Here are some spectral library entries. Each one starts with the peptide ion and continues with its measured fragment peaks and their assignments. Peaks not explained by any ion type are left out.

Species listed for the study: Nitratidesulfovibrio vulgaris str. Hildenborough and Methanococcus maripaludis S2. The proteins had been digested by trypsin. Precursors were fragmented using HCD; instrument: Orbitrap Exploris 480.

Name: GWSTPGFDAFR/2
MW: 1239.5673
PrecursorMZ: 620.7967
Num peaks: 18
120.081 129 immonium F
159.092 37 immonium W
175.120 76 y_1
216.114 229 a_2
244.109 340 b_2
313.129 75 b_3-H2O
331.140 40 b_3
393.226 96 y_3
405.202 216 y_7^2+
414.179 94 b_4-H2O
455.725 29 y_8^2+
508.256 46 y_4
592.286 170 y_10^2+
712.343 125 y_6
792.369 32 y_7-NH3
809.397 999 y_7
910.444 109 y_8
997.476 377 y_9
Certainty: 0.99

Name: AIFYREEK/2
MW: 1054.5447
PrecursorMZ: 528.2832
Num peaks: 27
120.081 123 immonium F
129.103 77 y_1-H2O
130.087 46 y_1-NH3
136.076 18 immonium Y
147.113 69 y_1
157.134 640 a_2
185.129 154 b_2
258.146 50 y_2-H2O
276.157 49 y_2
332.199 19 b_3
427.215 13 y_6-H2O^2+
436.221 279 y_6^2+
467.242 15 internal FYR
492.763 117 y_7^2+
519.279 12 parent-H2O^2+
561.302 46 y_4
651.365 19 b_5
706.355 31 y_5-H2O
724.365 261 y_5
752.414 41 a_6
780.407 67 b_6
853.424 72 y_6-H2O
854.412 76 y_6-NH3
871.435 999 y_6
881.454 38 a_7
909.453 78 b_7
984.520 27 y_7
Certainty: 0.99

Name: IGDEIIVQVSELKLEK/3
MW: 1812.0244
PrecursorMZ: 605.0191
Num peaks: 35
101.071 170 immonium Q
102.056 231 immonium E
129.103 999 y_1-H2O
130.087 131 y_1-NH3
143.118 996 a_2
147.113 205 y_1
171.113 467 b_2
228.136 234 internal VQ
243.136 184 internal EI
245.078 222 internal DE
276.157 160 y_2
286.141 219 b_3
302.099 455 internal GDE
358.163 222 internal DEI
387.190 240 a_4
397.174 150 b_4-H2O
415.183 701 b_4
500.274 236 a_5
517.338 154 y_4
528.264 396 b_5
528.806 195 y_9-NH3^2+
537.313 182 y_9^2+
586.850 287 y_10^2+
641.350 149 b_6
643.389 202 y_11^2+
759.466 170 y_6
821.951 352 y_14^2+
846.497 813 y_7
850.475 736 y_15^2+
851.447 182 b_8-NH3
945.561 618 y_8
1056.602 196 y_9-NH3
1073.621 608 y_9
1172.693 695 y_10
1285.781 272 y_11
Certainty: 0.99

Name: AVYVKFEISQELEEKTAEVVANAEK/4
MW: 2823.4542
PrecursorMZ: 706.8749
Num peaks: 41
101.071 91 immonium Q
102.055 127 immonium E
120.081 200 immonium F
129.103 699 y_1-H2O
136.076 334 immonium Y
143.118 999 a_2
147.113 140 y_1
171.113 405 b_2
201.123 84 internal IS
216.099 85 internal SQ
235.145 166 internal VY-CO
258.147 95 y_2-H2O
263.139 85 internal VY
276.157 74 y_2
334.177 225 b_3
347.193 98 y_3
461.236 168 y_4
532.275 504 y_5
580.319 91 y_11^2+
631.344 449 y_6
644.846 133 y_12^2+
700.356 134 y_13-H2O^2+
709.366 156 y_13^2+
730.412 221 y_7
765.906 383 y_14^2+
798.090 189 y_21^3+
821.427 102 y_15-H2O^2+
830.429 355 y_15^2+
837.456 301 b_7
859.459 165 y_8
885.463 296 y_23^3+
894.462 117 y_16^2+
930.489 215 y_9
937.974 236 y_17^2+
950.534 125 b_8
1031.538 283 y_10
1059.046 93 y_19^2+
1059.543 165 y_19^2+ isotope
1132.572 158 y_20^2+
1159.644 87 y_11
1196.624 88 y_21^2+
Certainty: 0.99